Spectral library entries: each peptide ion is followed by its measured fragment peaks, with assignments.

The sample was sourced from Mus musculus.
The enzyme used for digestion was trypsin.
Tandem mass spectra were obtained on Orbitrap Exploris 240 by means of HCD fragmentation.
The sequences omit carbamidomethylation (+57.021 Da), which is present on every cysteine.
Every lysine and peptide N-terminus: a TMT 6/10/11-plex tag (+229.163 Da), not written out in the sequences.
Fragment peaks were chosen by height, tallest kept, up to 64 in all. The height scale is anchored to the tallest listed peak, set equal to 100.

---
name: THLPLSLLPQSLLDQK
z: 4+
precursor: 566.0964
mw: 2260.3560
mass: [1104.697,991.613,973.603,932.560,878.529,860.516,845.527,791.500,732.444,714.437,699.918,619.361,610.376,602.332,601.346,581.360,552.852,539.357,538.855,524.343,504.334,496.310,493.326,487.305,486.323,482.313,473.305,468.276,439.768,430.763,426.235,411.261,408.224,396.252,393.250,382.254,376.275,344.165,339.710,331.218,313.150,298.176,296.124,295.140,291.184,285.156,280.165,278.113,271.660,268.129,252.671,244.157,230.170,229.118,226.118,211.144,201.123,198.123,198.087,183.149,173.128,120.081,115.086,110.071]
relInt: [41.4,23.0,8.7,5.7,9.5,7.3,4.7,6.0,40.7,3.6,4.3,90.8,3.9,5.3,5.1,74.1,28.8,5.5,5.4,5.6,65.4,45.3,9.1,100.0,4.0,17.2,6.8,28.2,47.6,74.5,4.0,5.5,6.5,30.5,6.6,5.2,55.6,3.5,11.4,3.5,28.5,5.6,6.3,62.1,8.7,4.1,9.7,6.9,3.6,3.6,4.0,5.9,22.1,3.4,38.6,6.9,6.3,7.1,7.5,7.8,7.1,11.7,21.1,7.4]
ann: ["b8","b7","b7-H2O","y6","b6","b6-H2O","y5","b5","y4","y4-H2O","b11-H2O^2+","y3",null,"y3-NH3","y3-H2O","b3","b8^2+",null,null,"PLSLL internal","y2","b7^2+",null,"y2-NH3","y2-H2O",null,null,"b2","b6^2+","b6-H2O^2+","LPQS internal","LPLS internal",null,"b5^2+",null,null,"y1",null,"b4^2+","b1","PQS internal","PLS internal",null,"PQS-H2O internal","b3^2+",null,"PLS-H2O internal",null,null,null,"y2^2+","y2-NH3^2+","intact tag","LD internal","PQ internal","LP internal","LS internal","PQ-CO internal",null,"LP-CO internal","LS-CO internal",null,null,"imm(H)"]
Conf.: 99%

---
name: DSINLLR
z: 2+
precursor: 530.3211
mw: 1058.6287
mass: [905.600,904.600,904.518,902.591,902.508,901.591,901.509,900.589,886.586,885.523,884.572,830.554,830.473,812.544,772.439,744.443,715.444,702.459,701.511,684.448,659.355,658.355,656.452,631.361,628.413,588.427,571.364,545.312,543.369,521.352,521.315,517.318,515.331,498.303,489.359,472.296,444.301,432.229,401.285,376.275,359.212,345.197,341.218,331.218,315.166,271.175,259.162,248.180,230.170,230.160,228.134,199.180,188.159,186.153,176.159,175.119,173.149,158.092,156.113,136.076,116.071,115.086,112.087,110.071]
relInt: [91.9,76.9,41.0,89.0,24.1,70.4,14.9,3.7,4.4,4.6,5.7,29.9,7.1,3.8,40.4,15.6,46.1,9.6,46.8,44.9,94.0,3.7,4.4,6.9,5.7,55.2,77.8,22.2,13.0,3.6,6.5,7.3,4.2,4.4,51.2,56.1,17.3,16.6,4.2,60.1,74.0,14.5,3.8,22.7,4.1,10.3,4.2,5.0,100.0,3.7,6.0,3.8,7.3,5.4,6.5,70.0,8.0,13.0,5.7,3.9,7.0,5.2,6.5,3.6]
ann: [null,null,null,null,null,null,null,null,null,"b6",null,null,null,null,"b5","a5","y6",null,null,null,"b4",null,null,"a4","y5",null,null,"b3",null,null,"prec-H2O^2+","a3","y4","y4-NH3",null,null,null,"b2","y3",null,null,"b1","INL internal",null,"SIN internal","y2-NH3",null,null,"intact tag",null,null,null,null,null,null,"y1",null,"y1-NH3",null,null,null,null,"imm(R-NH3)",null]
Conf.: 99%

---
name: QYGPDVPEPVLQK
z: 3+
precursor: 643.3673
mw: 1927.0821
mass: [1238.715,1129.608,1115.556,1012.599,984.604,941.562,914.585,913.568,889.461,842.493,822.382,817.534,814.490,813.539,805.114,790.393,746.498,743.423,716.486,689.475,630.341,619.860,617.418,590.847,590.407,578.313,555.831,546.381,544.292,528.378,521.291,506.803,504.334,490.319,489.359,475.344,473.328,471.284,457.287,421.750,407.753,407.273,376.275,372.216,361.197,358.229,329.239,315.674,301.207,297.192,248.180,230.170,227.102,226.118,199.108,197.128,175.119,169.133,169.097,159.091,141.102,136.076,120.081,110.071]
relInt: [7.7,8.0,10.7,23.9,20.6,23.2,41.4,13.7,30.1,32.1,10.4,28.1,7.7,29.2,13.1,79.3,37.1,15.8,11.3,14.5,15.9,12.1,43.5,8.2,70.6,15.0,8.8,8.2,12.2,11.8,9.2,30.5,28.5,9.0,36.3,12.3,7.7,35.1,15.7,37.2,18.4,11.4,98.2,19.9,13.7,14.2,9.7,48.9,7.8,13.6,9.8,100.0,21.4,24.9,13.5,20.8,22.9,25.4,24.0,9.9,23.8,26.6,26.7,40.4]
ann: [null,null,"b8",null,null,null,null,null,"b6",null,null,null,null,"y5",null,"b5",null,null,"y4",null,null,null,"y3",null,null,"b3",null,null,null,null,"b2",null,"y2",null,null,null,null,null,null,null,null,"y5^2+","y1",null,null,"b1",null,null,null,null,null,"intact tag",null,null,null,null,null,null,null,null,null,"imm(Y)",null,null]
Conf.: 99%